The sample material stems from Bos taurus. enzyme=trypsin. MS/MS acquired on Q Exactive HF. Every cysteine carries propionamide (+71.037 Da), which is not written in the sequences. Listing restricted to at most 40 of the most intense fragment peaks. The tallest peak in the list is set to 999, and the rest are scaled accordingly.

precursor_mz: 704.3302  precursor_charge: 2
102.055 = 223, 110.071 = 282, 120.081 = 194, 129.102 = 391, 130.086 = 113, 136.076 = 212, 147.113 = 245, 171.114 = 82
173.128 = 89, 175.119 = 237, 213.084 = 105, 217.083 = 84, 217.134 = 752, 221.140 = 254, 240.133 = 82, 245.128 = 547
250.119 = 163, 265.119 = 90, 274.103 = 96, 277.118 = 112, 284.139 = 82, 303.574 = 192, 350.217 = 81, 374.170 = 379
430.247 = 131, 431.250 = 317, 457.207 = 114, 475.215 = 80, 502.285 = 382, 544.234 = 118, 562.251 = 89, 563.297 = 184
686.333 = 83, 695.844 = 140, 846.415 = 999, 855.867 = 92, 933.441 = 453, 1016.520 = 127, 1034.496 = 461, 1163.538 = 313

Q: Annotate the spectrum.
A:
175.119  y1+ +R
563.297  y4+ +TLC
846.415  y7+ +PAD
933.441  y8+ +S
1034.496  y9+ +T
1163.538  y10+ +E
245.128  b2+ +PF
374.170  b3+ +E
475.215  b4+ +T
562.251  b5+ +S
457.207  b4-H2O+
544.234  b5-H2O+
217.134  a2+
217.083  int(DT)
277.118  int(FE)
102.055  imm(E)
120.081  imm(F)

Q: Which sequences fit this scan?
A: PFETSPADTLCR
Posterior probability: 0.99